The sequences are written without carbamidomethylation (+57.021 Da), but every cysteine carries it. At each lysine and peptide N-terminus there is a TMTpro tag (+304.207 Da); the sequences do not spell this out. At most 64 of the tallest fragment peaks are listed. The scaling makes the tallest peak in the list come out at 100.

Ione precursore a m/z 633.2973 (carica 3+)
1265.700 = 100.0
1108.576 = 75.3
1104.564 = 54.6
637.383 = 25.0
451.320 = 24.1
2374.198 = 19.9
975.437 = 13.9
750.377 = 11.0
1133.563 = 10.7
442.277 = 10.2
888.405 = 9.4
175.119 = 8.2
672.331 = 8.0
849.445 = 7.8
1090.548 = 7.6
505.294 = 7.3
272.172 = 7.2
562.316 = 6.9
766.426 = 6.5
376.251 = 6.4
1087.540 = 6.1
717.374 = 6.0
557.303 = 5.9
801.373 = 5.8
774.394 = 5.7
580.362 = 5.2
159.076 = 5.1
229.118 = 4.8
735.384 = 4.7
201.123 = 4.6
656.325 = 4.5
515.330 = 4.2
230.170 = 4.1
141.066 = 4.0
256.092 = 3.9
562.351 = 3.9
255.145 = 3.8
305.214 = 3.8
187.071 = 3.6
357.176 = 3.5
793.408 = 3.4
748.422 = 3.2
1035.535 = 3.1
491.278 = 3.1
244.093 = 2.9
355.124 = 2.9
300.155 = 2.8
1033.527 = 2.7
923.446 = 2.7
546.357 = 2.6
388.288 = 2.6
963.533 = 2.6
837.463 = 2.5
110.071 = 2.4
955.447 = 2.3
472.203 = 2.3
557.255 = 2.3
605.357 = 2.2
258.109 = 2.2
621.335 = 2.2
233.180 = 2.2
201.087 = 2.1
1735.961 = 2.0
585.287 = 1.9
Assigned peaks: 175.119 = y1; 272.172 = y2; 442.277 = y4; 557.303 = y5; 672.331 = y6; 801.373 = y7; 888.405 = y8; 975.437 = y9; 376.251 = b1; 505.294 = b2; 735.384 = b4; 923.446 = b6; 255.145 = y2-NH3; 717.374 = b4-H2O; 774.394 = b5-H2O; 305.214 = whole tag
Candidate peptides: {"AEETGMSSEDDGLPR": "very strong, 99%"}
Modified residues: only the fixed ones
Theoretical neutral mass: 1896.8696 Da
Precursor error: +0.3 ppm
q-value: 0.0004
Protein match: CRACD like (Cracdl, A0A8I6AQQ3)
Taxon: Rattus norvegicus
Observed mass: 1896.870 Da
Residues whose order the peaks leave open: E3-T4, G5-M6, G12-L13

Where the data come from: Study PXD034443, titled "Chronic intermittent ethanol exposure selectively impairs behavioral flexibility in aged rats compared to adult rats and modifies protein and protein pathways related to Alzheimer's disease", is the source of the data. The sample is from Rattus norvegicus. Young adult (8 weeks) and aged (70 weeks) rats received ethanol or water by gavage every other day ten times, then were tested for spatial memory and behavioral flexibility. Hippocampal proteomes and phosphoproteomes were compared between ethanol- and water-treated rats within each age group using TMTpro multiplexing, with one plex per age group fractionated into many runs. Sample details: material: hippocampus; time: aged (70 weeks old at start); tmt mix: ethanol gavage and water gavage rats; fraction: 23. Protease used: trypsin. Note that the instrument was Q Exactive HF.